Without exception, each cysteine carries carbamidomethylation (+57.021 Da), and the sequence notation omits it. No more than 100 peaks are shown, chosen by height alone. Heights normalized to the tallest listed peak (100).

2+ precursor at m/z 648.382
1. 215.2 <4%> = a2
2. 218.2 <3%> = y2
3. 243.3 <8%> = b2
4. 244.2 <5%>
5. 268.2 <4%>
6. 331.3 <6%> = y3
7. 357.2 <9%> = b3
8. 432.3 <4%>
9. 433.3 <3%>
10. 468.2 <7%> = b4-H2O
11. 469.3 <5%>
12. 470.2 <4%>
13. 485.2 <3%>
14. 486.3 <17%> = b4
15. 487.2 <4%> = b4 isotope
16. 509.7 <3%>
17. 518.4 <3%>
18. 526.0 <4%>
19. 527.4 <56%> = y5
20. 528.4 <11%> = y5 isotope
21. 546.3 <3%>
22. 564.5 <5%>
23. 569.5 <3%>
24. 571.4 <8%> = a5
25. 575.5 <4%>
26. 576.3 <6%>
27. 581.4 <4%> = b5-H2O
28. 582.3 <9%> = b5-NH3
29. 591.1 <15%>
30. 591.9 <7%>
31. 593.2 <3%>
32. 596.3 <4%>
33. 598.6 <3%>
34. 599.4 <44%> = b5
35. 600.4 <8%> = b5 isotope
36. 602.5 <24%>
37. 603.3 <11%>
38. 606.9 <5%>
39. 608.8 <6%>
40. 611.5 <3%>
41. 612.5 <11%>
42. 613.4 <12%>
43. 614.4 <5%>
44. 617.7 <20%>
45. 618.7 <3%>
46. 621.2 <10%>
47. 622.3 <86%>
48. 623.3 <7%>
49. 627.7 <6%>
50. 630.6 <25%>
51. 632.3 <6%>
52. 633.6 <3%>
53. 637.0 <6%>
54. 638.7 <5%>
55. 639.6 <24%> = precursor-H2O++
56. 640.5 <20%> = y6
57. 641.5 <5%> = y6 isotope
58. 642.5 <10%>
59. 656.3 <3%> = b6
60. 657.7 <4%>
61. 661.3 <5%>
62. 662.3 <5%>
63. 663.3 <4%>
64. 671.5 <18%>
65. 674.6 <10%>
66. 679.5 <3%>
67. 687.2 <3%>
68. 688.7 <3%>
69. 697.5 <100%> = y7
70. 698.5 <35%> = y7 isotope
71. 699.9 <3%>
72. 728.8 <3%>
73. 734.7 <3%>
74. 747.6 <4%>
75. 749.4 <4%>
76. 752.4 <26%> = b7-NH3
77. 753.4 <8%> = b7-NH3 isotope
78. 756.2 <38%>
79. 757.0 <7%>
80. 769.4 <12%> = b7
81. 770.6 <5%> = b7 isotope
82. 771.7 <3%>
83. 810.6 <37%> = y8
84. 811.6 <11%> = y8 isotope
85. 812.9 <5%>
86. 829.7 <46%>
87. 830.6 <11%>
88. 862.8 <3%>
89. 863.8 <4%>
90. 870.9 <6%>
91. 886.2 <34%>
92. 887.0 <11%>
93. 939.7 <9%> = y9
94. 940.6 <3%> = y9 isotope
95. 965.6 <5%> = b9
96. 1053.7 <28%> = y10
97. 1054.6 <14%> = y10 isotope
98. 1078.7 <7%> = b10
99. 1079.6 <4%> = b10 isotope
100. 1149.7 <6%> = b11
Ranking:
- IENELGLPVLAK (99%)
Elemental formula: C59H102N14O18; Monoisotopic mass: 1294.7497 Da; Protein: Uroporphyrinogen decarboxylase (URO-D) domain-containing protein (B2M23_01680, A0AAC9QRJ8); Organism: Eubacterium limosum; Neutral mass: 1294.749 Da; Order not shown by the fragments: I1-E2, P8-V9

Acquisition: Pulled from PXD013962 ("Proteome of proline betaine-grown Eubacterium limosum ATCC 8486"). Organism of origin: Eubacterium limosum. The sample: strain: ATCC 8486; material: cells; medium: defined medium with 50 mM proline betaine; treatment: growth substrate proline betaine. Digested with trypsin. The mass spectrometer was Orbitrap Fusion. Fragment tolerance: 0.5 m/z.